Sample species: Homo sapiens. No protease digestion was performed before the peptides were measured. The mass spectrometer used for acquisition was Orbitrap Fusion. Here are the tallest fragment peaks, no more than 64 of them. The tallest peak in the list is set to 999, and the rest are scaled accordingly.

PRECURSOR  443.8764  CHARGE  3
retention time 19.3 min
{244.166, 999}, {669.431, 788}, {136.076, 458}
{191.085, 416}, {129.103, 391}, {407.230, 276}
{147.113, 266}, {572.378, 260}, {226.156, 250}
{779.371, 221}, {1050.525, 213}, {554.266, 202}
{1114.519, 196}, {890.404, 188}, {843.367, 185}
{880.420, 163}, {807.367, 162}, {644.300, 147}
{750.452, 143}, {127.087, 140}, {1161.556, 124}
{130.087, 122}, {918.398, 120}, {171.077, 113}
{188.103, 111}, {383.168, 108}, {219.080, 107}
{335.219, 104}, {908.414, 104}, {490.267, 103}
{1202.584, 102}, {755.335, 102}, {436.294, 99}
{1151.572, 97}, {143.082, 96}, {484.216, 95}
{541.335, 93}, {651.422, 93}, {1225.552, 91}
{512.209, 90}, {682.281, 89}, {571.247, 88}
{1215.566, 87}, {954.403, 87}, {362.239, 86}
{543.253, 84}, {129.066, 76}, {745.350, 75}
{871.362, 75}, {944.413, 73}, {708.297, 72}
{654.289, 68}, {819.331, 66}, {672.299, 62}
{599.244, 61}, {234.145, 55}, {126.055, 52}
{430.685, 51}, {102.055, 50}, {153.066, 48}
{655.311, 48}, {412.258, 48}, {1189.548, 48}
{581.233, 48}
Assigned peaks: {"y1": 147.113, "y2": 244.166, "y3": 407.230, "y4": 554.266, "y5": 655.311, "y9": 1114.519, "y10": 1215.566, "y1-H2O": 129.103, "y1-NH3": 130.087, "y2-H2O": 226.156, "y4-CH4SO": 490.267, "y9-CH4SO": 1050.525, "y10-CH4SO": 1151.572, "b5-NH3": 571.247, "a2": 188.103, "Imm-E": 102.055, "Imm-Y": 136.076}
Top candidate: NTSRESTM(+15.99)YPK
Match confidence: 99%
Modified residues: oxidation on M8
Molecular formula: C54H88N16O21S
Error: +3.2 ppm
Matched intensity: 41%
Bond coverage: 7 of 10
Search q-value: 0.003
Neutral mass: 1328.607 Da
Residues the ladder does not order: S3-S6